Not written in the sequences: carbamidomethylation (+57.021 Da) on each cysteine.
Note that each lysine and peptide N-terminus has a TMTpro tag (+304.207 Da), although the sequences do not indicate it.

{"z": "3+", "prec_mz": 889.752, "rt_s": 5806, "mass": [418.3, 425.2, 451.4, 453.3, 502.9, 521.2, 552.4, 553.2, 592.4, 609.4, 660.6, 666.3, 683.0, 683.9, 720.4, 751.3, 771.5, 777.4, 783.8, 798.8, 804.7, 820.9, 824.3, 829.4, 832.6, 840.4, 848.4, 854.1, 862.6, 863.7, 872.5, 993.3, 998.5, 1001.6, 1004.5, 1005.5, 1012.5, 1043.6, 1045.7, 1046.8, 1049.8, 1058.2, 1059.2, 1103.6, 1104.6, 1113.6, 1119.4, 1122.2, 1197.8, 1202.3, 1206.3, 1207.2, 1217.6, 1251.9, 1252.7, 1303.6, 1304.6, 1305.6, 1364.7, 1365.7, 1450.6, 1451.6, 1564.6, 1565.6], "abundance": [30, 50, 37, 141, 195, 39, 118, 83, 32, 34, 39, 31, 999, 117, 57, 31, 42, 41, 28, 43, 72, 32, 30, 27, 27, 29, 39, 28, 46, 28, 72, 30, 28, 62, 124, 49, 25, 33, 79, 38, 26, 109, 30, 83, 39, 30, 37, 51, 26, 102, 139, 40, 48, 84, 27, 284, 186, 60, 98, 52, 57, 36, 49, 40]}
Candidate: DTAQQGVVNFPYDDFIQCVM[+15.9949]
Conf.: 99%
Elemental formula: C111[13C]7H176N26[15N]2O38S2 | Calculated monoisotopic mass: 2666.2317 Da | Bond coverage: 14 of 19 | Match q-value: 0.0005 | Measured neutral mass: 2666.234 Da | Stretches of unproven order: D1-A3, Y12-F15
Fragment ions:
425.2,y(3) +CVM[+15.9949]
553.2,y(4) +Q
666.3,y(5) +I
1206.3,y(9)
1303.6,y(10) +P
1450.6,y(11) +F
1564.6,y(12) +N
592.4,b(3) +DTA
720.4,b(4) +Q
848.4,b(5) +Q
453.3,b(6)++ +G
1004.5,b(7) +V
502.9,b(7)++
1103.6,b(8) +V
552.4,b(8)++
1217.6,b(9) +N
1364.7,b(10) +F
683.0,b(10)++
1001.6,b(15)++
1058.2,b(16)++ +I
1122.2,b(17)++ +Q
1202.3,b(18)++ +C
1251.9,b(19)++ +V
1005.5,b(7) iso1
1104.6,b(8) iso1
1207.2,y(9) iso1
1304.6,y(10) iso1
1365.7,b(10) iso1
1451.6,y(11) iso1
1565.6,y(12) iso1

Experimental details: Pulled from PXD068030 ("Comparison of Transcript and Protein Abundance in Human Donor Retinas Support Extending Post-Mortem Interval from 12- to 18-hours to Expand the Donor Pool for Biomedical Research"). Source species: Homo sapiens. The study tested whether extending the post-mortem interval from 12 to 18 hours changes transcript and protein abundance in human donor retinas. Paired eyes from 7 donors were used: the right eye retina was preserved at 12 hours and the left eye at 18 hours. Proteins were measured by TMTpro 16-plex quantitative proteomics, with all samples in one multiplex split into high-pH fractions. The sample: material: retina (macular punch inferior to fovea); mixed in multiplex: post-mortem interval 12 h and 18 h, 7 donors; fraction: high pH fraction 22% acetonitrile. enzyme=trypsin. Mass spectrometer Orbitrap Eclipse, fragmentation CID. MS2 resolution: low (0.5 m/z tolerance).